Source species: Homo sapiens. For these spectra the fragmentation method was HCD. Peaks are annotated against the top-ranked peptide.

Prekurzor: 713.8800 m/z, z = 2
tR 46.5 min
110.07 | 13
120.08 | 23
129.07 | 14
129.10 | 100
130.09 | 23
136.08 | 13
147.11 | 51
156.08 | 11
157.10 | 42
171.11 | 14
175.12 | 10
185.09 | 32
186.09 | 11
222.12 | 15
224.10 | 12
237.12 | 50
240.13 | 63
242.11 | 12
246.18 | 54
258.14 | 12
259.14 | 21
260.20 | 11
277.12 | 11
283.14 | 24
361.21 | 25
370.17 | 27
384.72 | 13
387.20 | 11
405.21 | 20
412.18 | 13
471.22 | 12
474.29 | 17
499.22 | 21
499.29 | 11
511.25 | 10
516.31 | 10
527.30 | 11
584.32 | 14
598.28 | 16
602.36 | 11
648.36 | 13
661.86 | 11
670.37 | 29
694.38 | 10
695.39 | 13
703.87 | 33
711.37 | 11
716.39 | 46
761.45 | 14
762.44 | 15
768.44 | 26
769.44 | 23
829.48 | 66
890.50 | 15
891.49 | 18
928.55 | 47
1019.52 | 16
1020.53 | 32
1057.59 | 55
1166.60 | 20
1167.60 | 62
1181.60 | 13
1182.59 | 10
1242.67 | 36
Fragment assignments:
- 129.10: y1-H2O
- 130.09: y1-NH3
- 147.11: y1
- 157.10: a2
- 185.09: b2
- 186.09: int. GQ
- 224.10: b3-H2O
- 242.11: b3
- 246.18: y2
- 283.14: int. PGQ
- 361.21: y3
- 370.17: b4
- 412.18: int. PGQE
- 474.29: y4
- 499.22: b5
- 511.25: int. PGQEV
- 598.28: b6
- 602.36: y5
- 661.86: y12-NH3²⁺
- 670.37: y12²⁺
- 711.37: b7
- 716.39: y6
- 829.48: y7
- 928.55: y8
- 1057.59: y9
- 1242.67: y11
Sequences that fit: {"SPGQEVLNQLDVK": 0.99}
Mods: none
Elemental formula: C61H103N17O22
Calculated mass: 1425.7464 Da
Precursor error: -0.6 ppm
Explained intensity: 53%
Bond coverage: 12 of 12
From protein: General transcription factor 3C polypeptide 2 (GTF3C2, Q8WUA4)
Residues: 25-37
Observed mass: 1425.745 Da
Stretches of unproven order: none